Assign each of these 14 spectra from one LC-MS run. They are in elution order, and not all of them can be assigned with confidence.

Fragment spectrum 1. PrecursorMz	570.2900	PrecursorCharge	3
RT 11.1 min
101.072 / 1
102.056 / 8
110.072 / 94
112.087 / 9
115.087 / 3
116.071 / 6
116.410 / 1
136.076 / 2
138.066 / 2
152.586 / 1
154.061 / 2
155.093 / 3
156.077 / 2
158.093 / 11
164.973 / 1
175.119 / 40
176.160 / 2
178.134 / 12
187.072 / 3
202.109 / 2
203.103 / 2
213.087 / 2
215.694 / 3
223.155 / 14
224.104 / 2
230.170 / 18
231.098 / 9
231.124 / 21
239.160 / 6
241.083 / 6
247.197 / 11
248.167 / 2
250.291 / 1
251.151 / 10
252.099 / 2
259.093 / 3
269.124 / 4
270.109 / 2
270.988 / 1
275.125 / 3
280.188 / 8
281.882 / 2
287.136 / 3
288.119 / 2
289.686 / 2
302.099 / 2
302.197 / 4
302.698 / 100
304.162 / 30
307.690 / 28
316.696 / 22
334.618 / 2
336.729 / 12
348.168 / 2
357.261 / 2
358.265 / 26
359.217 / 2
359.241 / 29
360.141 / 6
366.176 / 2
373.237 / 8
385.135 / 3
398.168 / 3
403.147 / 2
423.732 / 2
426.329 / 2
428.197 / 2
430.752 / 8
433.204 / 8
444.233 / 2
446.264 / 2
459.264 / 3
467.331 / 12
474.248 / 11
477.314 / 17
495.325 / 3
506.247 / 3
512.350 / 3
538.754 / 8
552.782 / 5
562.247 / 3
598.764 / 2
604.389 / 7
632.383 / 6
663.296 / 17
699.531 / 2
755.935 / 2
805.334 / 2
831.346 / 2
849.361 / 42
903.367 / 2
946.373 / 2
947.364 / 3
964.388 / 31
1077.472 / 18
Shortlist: unassigned

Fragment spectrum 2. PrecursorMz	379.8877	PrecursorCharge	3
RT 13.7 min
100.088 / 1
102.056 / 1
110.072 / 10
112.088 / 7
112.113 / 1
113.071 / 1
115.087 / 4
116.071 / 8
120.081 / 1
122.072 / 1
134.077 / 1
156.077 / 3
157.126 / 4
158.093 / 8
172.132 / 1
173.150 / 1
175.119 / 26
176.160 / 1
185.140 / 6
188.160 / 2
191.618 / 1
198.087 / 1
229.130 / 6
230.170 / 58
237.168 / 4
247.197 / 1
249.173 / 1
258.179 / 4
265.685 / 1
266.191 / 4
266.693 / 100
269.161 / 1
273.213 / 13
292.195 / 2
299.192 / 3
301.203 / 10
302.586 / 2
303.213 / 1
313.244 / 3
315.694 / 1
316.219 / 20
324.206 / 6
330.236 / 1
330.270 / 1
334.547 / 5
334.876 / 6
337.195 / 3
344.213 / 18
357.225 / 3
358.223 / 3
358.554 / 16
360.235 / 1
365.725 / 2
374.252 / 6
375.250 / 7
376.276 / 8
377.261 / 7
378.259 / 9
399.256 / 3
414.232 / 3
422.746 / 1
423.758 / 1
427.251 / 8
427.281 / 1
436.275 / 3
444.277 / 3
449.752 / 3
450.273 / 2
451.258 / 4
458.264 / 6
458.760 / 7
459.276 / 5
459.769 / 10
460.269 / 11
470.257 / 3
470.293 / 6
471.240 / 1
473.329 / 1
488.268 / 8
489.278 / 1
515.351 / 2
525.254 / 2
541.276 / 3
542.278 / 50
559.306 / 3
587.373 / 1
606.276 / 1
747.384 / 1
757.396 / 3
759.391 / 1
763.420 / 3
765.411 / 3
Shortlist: unidentified

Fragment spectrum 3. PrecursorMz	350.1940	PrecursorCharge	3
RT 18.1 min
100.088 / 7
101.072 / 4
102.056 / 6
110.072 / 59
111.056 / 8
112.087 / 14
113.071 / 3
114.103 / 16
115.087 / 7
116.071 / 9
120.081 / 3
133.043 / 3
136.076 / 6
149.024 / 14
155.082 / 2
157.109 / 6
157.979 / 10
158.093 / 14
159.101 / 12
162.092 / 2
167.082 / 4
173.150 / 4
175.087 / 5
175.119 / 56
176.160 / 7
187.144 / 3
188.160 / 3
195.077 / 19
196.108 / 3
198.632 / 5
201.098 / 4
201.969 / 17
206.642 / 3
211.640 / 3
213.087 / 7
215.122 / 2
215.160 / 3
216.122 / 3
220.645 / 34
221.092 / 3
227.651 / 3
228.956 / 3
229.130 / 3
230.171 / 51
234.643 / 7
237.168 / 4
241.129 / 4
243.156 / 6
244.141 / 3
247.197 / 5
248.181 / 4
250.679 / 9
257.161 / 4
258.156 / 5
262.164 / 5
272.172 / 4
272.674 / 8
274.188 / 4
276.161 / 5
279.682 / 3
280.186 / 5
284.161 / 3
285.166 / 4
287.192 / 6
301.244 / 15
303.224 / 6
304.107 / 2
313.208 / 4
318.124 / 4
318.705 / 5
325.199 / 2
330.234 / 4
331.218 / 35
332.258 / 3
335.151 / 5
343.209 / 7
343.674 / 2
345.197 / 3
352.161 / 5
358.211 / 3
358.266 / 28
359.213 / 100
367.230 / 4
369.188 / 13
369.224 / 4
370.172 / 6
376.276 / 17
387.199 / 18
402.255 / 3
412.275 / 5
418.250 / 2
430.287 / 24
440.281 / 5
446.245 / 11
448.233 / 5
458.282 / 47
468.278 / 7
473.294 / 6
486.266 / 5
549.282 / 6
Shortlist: no peptide assigned

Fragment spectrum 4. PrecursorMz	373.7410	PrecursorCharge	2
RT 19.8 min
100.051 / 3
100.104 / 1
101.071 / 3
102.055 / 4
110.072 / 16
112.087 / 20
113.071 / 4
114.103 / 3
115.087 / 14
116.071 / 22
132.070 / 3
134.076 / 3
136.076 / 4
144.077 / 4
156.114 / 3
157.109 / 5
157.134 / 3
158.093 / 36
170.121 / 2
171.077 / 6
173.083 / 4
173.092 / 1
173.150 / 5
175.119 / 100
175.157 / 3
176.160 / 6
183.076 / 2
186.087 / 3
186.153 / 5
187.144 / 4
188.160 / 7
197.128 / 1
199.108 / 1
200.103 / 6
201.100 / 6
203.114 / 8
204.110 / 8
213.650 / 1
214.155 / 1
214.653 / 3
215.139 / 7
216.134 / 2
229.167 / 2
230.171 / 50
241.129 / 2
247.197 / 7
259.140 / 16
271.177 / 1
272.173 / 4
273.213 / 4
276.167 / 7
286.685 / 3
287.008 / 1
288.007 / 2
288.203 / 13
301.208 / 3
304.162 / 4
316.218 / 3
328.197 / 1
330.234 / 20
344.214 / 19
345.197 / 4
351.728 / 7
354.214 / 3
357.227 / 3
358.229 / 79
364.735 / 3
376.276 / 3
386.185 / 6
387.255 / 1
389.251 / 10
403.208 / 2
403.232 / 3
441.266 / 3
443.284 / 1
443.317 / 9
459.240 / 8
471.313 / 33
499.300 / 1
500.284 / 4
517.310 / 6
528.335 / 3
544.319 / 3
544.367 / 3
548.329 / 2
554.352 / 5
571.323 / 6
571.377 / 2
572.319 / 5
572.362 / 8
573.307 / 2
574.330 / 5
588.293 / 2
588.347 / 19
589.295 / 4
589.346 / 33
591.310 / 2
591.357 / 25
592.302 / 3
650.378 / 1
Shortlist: none found

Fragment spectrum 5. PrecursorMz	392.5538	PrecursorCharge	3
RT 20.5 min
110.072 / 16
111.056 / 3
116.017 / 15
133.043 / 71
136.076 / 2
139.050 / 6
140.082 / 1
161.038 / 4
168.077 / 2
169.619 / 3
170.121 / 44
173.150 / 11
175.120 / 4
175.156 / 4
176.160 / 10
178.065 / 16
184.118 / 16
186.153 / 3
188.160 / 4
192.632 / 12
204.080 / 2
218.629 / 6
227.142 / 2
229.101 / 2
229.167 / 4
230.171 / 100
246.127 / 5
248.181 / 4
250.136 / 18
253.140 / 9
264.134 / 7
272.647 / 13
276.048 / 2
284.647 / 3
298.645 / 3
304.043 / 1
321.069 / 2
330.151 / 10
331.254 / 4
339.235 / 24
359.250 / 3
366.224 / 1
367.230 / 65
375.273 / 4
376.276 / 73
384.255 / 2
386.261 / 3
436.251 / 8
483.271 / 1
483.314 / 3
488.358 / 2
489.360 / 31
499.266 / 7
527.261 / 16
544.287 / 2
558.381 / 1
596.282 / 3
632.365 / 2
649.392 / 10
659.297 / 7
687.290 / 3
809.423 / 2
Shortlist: no peptide assigned

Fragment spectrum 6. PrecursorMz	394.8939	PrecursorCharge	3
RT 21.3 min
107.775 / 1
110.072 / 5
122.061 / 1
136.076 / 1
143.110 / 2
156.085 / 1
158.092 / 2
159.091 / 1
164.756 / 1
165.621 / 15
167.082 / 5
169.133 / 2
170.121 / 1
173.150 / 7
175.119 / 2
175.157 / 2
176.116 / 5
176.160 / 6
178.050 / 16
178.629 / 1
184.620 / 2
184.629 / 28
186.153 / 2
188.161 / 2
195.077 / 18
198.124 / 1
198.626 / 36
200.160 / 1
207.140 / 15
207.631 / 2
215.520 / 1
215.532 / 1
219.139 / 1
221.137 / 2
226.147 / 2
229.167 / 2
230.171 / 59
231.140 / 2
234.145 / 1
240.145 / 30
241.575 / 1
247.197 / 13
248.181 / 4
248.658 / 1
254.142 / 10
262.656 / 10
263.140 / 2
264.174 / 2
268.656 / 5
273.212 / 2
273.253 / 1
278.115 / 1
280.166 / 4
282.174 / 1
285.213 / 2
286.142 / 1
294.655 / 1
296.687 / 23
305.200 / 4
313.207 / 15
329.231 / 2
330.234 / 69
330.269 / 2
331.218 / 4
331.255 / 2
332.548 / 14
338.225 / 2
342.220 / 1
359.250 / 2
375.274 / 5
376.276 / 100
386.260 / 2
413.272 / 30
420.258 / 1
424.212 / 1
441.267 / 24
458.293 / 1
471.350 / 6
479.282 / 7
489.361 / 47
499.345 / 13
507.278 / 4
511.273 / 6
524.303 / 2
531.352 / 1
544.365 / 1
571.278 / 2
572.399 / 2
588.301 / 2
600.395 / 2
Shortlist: no reliable match

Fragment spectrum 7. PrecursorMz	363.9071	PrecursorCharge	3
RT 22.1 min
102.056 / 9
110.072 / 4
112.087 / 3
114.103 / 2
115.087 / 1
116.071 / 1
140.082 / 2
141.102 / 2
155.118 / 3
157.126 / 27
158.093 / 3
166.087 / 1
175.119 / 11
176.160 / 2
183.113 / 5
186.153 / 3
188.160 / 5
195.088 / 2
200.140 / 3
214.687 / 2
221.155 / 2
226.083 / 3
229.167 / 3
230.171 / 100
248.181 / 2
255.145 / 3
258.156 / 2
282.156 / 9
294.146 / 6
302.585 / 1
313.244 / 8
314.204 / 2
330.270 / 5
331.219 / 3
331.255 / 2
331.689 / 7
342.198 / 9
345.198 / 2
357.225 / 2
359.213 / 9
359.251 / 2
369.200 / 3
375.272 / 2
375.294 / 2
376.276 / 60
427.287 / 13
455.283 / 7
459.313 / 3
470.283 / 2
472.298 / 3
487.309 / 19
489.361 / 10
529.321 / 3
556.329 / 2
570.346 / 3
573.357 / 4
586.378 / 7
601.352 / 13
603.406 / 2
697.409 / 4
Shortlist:
  [TMT6plex]-TAAGAIK[TMT6plex], 30%
  another sequence or form, 70%
Peaks accounted for: 376.276 is y1 +K[TMT6plex], 489.361 is y2 +I, 331.219 is b1 +[TMT6plex]-T, 601.352 is b5, 359.251 is y1-NH3, 455.283 is b3-H2O, 573.357 is a5, 230.171 is whole tag

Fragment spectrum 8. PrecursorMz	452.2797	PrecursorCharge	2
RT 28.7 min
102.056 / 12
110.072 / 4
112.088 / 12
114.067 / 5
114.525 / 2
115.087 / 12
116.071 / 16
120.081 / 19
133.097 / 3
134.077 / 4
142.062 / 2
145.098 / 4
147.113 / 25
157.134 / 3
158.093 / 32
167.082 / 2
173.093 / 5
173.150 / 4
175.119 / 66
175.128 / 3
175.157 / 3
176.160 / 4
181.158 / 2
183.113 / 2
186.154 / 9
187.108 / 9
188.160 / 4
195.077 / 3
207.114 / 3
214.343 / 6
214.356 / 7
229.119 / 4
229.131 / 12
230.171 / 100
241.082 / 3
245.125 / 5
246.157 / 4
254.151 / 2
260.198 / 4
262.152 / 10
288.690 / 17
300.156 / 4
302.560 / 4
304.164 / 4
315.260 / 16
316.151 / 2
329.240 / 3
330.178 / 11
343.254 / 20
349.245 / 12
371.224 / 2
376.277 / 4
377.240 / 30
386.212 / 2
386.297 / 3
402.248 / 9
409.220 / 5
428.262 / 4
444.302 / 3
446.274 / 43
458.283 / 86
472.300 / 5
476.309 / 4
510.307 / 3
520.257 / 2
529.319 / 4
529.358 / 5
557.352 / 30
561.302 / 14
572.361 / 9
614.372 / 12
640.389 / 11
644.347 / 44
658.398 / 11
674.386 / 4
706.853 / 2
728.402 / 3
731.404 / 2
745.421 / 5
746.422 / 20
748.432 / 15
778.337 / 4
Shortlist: not identified

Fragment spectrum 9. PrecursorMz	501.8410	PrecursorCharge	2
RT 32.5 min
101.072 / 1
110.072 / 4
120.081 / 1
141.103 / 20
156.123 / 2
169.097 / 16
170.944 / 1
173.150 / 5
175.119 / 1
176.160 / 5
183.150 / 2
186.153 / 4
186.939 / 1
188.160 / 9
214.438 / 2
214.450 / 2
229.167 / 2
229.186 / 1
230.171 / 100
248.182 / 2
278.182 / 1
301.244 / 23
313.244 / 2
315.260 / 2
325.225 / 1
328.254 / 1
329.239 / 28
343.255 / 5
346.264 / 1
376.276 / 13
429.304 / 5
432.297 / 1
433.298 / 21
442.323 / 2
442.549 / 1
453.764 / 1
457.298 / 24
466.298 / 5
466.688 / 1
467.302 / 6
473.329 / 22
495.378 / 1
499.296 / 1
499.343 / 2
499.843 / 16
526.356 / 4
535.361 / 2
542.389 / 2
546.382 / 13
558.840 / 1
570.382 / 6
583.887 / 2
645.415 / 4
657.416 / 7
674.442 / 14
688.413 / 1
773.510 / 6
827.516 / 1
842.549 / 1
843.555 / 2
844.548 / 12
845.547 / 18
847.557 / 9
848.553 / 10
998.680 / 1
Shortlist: no peptide assigned

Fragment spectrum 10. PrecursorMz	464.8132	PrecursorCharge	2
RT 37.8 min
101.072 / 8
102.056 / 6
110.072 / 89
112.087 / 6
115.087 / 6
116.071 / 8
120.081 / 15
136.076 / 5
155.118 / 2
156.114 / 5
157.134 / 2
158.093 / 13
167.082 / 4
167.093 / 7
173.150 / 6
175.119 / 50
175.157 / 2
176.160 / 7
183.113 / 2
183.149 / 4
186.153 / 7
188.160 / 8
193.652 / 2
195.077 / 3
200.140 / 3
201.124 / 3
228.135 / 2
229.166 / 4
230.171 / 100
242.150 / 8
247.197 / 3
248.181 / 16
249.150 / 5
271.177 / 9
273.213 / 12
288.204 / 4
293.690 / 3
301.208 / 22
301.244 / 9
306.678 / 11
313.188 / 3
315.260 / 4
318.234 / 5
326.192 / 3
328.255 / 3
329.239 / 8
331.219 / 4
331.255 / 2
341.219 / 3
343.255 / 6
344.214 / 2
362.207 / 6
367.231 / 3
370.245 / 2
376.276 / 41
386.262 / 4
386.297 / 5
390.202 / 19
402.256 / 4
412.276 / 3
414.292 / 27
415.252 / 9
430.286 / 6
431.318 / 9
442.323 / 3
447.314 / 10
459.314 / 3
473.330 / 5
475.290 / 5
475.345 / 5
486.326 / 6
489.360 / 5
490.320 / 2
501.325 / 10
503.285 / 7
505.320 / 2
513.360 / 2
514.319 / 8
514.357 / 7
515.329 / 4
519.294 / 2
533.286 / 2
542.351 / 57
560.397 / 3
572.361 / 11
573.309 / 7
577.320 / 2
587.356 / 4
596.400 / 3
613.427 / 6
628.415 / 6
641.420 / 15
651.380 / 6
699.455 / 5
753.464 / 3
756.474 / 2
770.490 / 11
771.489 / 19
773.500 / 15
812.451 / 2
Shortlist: unknown

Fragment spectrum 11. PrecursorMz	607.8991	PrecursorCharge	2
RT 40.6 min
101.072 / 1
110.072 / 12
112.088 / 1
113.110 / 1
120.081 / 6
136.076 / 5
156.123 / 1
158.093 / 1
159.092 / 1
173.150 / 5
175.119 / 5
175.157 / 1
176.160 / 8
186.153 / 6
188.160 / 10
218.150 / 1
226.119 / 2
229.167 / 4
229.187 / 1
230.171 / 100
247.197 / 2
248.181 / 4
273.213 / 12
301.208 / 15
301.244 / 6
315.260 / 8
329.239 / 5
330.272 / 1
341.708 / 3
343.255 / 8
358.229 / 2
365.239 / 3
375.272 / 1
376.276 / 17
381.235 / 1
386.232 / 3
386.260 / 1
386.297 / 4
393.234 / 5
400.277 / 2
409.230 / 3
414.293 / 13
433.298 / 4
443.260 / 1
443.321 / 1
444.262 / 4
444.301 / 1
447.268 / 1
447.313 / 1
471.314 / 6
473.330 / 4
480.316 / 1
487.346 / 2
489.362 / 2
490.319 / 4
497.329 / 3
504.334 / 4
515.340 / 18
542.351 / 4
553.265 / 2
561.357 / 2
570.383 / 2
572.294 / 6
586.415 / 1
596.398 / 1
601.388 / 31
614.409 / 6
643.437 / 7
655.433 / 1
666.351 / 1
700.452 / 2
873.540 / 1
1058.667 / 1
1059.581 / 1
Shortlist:
  [TMT6plex]-ALTVPGAK[TMT6plex], 95%
Mods: a TMT 6/10/11-plex tag on the N-terminus and a TMT 6/10/11-plex tag on K8; Monoisotopic mass: 1213.7800 Da; Precursor mass error: +3.0 ppm; From protein: Dual specificity protein phosphatase 13A (Dusp13a, Q6B8I0); Taxon: Mus musculus
Peaks accounted for: 376.276 is y1 +K[TMT6plex], 447.313 is y2 +A, 504.334 is y3 +G, 601.388 is y4 +P, 700.452 is y5 +V, 301.208 is b1 +[TMT6plex]-A, 414.293 is b2 +L, 515.340 is b3 +T, 614.409 is b4 +V, 497.329 is b3-H2O, 596.398 is b4-H2O, 273.213 is a1, 386.297 is a2, 487.346 is a3, 586.415 is a4, 226.119 is int(PGA), 230.171 is whole tag

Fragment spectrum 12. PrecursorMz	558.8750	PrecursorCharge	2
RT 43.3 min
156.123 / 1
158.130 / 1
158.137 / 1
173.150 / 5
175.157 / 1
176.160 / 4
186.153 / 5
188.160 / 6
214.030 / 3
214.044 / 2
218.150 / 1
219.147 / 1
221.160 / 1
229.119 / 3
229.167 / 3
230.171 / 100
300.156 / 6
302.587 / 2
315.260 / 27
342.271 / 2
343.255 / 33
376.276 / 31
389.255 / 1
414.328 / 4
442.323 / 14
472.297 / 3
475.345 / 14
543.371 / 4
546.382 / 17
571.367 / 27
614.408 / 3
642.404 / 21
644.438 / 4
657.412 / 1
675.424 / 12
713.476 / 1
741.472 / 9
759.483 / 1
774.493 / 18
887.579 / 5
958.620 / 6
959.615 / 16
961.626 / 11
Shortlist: not identified

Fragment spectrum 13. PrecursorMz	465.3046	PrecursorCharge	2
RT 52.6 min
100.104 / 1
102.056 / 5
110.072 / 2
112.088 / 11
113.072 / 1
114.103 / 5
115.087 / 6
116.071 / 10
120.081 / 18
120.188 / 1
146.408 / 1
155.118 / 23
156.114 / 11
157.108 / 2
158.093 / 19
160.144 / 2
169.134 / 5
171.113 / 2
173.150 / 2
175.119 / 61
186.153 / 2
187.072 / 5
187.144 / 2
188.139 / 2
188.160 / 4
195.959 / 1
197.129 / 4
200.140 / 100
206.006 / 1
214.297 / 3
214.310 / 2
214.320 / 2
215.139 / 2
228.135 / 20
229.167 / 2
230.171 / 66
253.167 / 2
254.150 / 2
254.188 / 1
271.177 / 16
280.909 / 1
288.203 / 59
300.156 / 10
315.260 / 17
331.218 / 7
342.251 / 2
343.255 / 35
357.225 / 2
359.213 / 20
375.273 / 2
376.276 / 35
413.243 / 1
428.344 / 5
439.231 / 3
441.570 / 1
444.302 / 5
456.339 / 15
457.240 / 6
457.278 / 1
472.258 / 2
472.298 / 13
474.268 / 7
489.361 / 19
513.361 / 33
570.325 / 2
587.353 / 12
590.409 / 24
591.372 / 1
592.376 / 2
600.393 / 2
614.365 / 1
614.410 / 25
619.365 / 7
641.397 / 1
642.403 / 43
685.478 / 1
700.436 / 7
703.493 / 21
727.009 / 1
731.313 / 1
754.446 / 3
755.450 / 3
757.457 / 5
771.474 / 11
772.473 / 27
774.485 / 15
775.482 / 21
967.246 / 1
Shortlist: unknown

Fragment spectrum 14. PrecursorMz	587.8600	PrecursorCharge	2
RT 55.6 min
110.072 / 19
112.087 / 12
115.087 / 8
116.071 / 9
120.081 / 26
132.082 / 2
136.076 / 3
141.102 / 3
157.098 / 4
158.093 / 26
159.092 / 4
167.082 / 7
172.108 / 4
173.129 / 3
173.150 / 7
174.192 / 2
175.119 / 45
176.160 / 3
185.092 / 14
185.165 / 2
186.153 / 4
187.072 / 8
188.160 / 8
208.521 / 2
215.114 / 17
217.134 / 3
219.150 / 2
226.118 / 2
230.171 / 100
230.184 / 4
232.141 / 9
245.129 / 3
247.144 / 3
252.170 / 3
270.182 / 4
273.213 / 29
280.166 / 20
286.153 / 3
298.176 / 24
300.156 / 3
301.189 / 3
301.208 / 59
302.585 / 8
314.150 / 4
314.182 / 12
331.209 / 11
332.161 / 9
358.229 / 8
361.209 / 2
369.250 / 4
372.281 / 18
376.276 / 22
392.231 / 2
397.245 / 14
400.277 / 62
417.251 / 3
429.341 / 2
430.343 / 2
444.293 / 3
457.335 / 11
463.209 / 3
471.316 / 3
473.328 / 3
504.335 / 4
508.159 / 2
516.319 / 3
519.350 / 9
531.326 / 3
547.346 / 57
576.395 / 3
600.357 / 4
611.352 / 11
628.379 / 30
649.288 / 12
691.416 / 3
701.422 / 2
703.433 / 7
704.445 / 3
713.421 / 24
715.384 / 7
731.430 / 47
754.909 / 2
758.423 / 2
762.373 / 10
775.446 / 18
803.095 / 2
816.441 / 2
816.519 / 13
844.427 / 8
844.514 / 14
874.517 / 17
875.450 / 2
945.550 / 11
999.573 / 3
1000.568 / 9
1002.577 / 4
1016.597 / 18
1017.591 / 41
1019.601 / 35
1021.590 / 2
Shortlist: unassigned

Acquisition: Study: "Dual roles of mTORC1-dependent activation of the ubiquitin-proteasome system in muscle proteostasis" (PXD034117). Organism of origin: Mus musculus. Sample conditions: material: skeletal muscle. Proteins were subjected to digestion with trypsin. The instrument in this experiment was Q Exactive HF.